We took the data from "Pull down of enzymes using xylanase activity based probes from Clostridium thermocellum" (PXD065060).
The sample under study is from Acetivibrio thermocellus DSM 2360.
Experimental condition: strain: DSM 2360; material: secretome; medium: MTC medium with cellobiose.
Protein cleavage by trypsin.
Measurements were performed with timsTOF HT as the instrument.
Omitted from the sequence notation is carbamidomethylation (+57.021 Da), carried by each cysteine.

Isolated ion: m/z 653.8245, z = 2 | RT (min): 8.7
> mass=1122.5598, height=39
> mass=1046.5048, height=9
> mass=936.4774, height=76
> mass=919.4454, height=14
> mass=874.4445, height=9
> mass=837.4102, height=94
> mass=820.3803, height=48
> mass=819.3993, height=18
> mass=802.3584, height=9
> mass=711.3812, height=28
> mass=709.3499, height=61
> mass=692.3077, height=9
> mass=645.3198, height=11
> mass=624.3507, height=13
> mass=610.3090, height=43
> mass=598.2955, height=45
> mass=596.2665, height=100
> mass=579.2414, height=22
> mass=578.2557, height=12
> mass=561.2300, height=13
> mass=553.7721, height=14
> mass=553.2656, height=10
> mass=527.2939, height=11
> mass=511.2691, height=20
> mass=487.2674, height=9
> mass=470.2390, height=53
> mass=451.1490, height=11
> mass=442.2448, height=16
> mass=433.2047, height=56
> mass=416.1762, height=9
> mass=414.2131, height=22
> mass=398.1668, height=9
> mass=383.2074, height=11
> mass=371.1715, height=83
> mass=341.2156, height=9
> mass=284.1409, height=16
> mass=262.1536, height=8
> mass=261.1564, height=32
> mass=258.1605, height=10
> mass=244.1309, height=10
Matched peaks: 596.27 = y5 | 837.41 = y7 | 371.17 = b3 | 936.48 = y8 | 709.35 = y6 | 433.20 = y4 | 470.24 = b4 | 820.38 = y7-17 | 598.30 = b5 | 610.31 = y10^2 | 1122.56 = y9 | 261.16 = y2 | 711.38 = b6 | 414.21 = WVQ internal | 579.24 = y5-17 | 511.27 = PWVQ internal | 819.40 = y7-18 | 442.24 = a4 | 284.14 = PW internal | 919.45 = y8-17 | 624.35 = PWVQI internal | 578.26 = y5-18 | 383.21 = PWV internal | 527.29 = WVQI internal | 553.27 = y9-17^2 | 244.13 = y2-17 | 416.18 = y4-17 | 874.44 = b7 | 341.22 = VQI internal
Call: SPWVQIYGDNK
Chance of being right: 0.99
Modified residues: none
Molecular formula: C60H87N15O18
Protein's organism: Acetivibrio thermocellus
Order not shown by the fragments: G8-D9, N10-K11